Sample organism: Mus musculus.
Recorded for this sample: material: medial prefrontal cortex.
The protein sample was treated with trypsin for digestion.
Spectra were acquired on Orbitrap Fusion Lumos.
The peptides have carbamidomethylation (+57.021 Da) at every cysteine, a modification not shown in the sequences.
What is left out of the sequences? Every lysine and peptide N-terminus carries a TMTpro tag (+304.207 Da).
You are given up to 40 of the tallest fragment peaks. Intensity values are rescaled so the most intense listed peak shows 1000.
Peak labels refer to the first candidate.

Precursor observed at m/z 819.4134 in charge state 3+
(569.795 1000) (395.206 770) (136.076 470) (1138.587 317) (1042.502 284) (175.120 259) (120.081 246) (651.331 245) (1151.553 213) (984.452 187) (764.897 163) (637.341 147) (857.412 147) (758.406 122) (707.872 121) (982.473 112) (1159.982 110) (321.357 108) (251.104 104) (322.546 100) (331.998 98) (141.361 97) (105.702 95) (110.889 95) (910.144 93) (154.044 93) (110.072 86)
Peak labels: imm. F = 120.081, imm. Y = 136.076, y1 = 175.120, y3 = 395.206, b7^2 = 569.795, b8^2 = 651.331, b9^2 = 707.872, b10^2 = 764.897, y7 = 857.412, y9 = 1042.502, b7 = 1138.587
Best hit: RGQEFTDYINASFIDGYR
Probability correct: 0.90
Other candidates: none in contention
Chemical formula: C104[13C]7H163N27[15N]2O34
Explained intensity: 68%
Cleavages seen: 7 of 17
Neutral mass: 2455.218 Da
Order taken from the database: R1-D7, S12-D15, G16-Y17